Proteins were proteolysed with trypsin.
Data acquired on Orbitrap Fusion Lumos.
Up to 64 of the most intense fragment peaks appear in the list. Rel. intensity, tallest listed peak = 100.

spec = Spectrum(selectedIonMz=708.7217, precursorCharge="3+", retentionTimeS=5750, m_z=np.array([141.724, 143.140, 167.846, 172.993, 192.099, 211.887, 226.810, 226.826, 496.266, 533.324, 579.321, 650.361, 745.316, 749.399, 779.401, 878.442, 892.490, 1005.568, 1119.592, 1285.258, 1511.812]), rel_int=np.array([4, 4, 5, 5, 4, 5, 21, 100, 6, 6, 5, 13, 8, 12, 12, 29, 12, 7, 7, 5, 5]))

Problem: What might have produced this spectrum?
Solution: [TMTpro]-DLSEELQILEAGLFSR
Probability: 99%

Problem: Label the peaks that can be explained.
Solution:
579.321 y5
650.361 y6
779.401 y7
892.490 y8
1005.568 y9
533.324 b2
749.399 b4
878.442 b5
1119.592 b7